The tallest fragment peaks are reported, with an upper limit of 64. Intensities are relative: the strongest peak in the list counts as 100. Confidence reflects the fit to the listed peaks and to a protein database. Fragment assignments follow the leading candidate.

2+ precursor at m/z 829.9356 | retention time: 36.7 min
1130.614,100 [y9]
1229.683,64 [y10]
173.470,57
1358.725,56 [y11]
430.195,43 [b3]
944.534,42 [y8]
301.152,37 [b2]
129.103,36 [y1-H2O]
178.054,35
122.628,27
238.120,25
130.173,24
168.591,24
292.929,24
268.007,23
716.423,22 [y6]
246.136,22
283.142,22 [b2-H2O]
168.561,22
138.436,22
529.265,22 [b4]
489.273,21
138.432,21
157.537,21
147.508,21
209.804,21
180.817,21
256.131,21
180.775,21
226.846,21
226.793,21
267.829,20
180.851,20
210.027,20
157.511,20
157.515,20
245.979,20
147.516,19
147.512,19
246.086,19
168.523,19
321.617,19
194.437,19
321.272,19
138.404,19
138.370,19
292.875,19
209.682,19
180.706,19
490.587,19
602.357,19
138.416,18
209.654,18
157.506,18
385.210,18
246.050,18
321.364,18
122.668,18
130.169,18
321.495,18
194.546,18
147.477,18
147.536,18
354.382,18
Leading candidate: [Carbamidomethyl]-DKEVWDILEEVVK
Estimated confidence: about even, 40%

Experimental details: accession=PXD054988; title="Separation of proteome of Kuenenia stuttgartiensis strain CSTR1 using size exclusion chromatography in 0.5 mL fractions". The sample material stems from Candidatus Kuenenia stuttgartensis. Recorded for this sample: run type: fraction series; strain: CSTR1; material: cell extract; extract: size exclusion fraction F4 (0.5 mL); fraction: F4. Proteolysis: trypsin. The instrument was Orbitrap Fusion, and the fragmentation method was HCD.